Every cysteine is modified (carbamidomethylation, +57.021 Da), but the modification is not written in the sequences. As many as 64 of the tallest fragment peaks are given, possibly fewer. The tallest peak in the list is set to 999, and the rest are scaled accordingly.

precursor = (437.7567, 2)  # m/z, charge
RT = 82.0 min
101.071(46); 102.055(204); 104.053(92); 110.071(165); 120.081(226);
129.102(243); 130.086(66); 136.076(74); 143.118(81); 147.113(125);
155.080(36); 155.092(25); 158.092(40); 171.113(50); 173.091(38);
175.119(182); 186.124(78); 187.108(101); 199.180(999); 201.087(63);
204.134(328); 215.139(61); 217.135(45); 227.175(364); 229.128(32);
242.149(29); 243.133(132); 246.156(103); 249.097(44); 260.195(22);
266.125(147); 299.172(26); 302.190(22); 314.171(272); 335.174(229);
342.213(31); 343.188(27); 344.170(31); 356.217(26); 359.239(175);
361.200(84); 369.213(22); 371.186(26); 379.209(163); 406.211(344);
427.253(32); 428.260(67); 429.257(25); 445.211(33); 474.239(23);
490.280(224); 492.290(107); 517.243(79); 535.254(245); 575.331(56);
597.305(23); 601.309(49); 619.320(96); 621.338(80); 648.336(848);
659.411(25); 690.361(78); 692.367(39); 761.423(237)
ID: LLLEAMGK
Match confidence: very high, 99%
Close rivals: none
Modified residues: none | Backbone bonds with an ion: 7 of 7 | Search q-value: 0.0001 | Source protein: Platelet glycoprotein V (Gp5, O08742) | Protein positions: 557-564 | Neutral mass: 873.499 Da | Order not fixed by the main ion series: none
Ions assigned: 199.180 -> a2; 648.336 -> y6; 227.175 -> b2; 406.211 -> y4; 204.134 -> y2; 314.171 -> internal LEA; 535.254 -> y5; 129.102 -> y1-H2O; 761.423 -> y7; 335.174 -> y3; 102.055 -> E immonium; 243.133 -> internal LE; 147.113 -> y1; 187.108 -> y2-NH3; 104.053 -> M immonium; 517.243 -> y5-H2O; 186.124 -> y2-H2O; 130.086 -> y1-NH3; 201.087 -> internal EA; 215.139 -> internal LE-CO; 173.091 -> internal EA-CO; 445.211 -> internal LEAM; 427.253 -> internal LLEA; 356.217 -> internal LLE

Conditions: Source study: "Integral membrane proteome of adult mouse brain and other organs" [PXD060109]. The sample analysed here came from Mus musculus. Conditions of this sample: genotype: wild type; material: spleen; extract: integral membrane fraction (carbonate-extracted); time: adult. The digestion used trypsin.